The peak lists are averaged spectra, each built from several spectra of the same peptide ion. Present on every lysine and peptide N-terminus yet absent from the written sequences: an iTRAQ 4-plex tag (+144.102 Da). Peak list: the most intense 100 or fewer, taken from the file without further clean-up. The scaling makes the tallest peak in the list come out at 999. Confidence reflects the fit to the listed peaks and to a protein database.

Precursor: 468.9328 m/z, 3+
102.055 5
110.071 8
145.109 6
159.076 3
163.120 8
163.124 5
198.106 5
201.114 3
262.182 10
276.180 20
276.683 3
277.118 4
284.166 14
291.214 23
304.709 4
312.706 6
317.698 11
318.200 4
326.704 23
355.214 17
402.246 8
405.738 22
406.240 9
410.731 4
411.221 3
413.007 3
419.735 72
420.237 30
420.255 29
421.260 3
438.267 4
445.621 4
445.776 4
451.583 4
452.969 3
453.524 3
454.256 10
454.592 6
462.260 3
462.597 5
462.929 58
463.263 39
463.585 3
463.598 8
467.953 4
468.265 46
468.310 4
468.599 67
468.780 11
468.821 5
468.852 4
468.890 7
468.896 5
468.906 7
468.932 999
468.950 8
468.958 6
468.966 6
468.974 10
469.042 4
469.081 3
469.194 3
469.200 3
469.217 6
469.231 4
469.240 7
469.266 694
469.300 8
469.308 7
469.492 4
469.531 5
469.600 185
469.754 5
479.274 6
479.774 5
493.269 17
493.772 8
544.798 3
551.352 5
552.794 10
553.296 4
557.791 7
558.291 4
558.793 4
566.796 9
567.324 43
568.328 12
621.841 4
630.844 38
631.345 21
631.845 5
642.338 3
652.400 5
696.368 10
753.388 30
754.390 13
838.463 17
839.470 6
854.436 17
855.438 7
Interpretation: RHLTGEFEK
Conf.: 99%
Not ruled out: nothing close
PTMs: only the fixed ones; Elemental formula: C57[13C]6H101N17[15N]2O17; Calculated mass: 1403.7765 Da; Share of listed intensity explained: 55%; Residues the ladder does not order: none
Interpreted peaks: 102.055 is imm E | 110.071 is imm H | 145.109 is cleaved tag | 159.076 is int TG | 276.180 is b3++ | 276.683 is b3++ 13C | 277.118 is int EF | 284.166 is y3++ | 291.214 is y1 | 317.698 is b4-H2O++ | 318.200 is b4-H2O++ 13C | 326.704 is b4++ | 355.214 is b5++ | 402.246 is y2-H2O | 410.731 is b6-H2O++ | 411.221 is b6-NH3++ | 419.735 is b6++ | 420.237 is b6++ 13C | 420.255 is y2 | 421.260 is y2 13C | 438.267 is b2 | 462.929 is parent-H2O+++ | 463.263 is parent-H2O+++ 13C | 463.598 is parent-H2O+++ 13C2 | 468.932 is parent+++ | 493.269 is b7++ | 493.772 is b7++ 13C | 551.352 is b3 | 552.794 is y8++ | 553.296 is y8++ 13C | 557.791 is b8++ | 558.291 is b8++ 13C | 558.793 is b8++ 13C2 | 567.324 is y3 | 568.328 is y3 13C | 652.400 is b4 | 696.368 is y4 | 753.388 is y5 | 754.390 is y5 13C | 838.463 is b6 | 839.470 is b6 13C | 854.436 is y6 | 855.438 is y6 13C

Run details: The biological source of the sample is Plasmodium falciparum. The peptide ions were fragmented by HCD.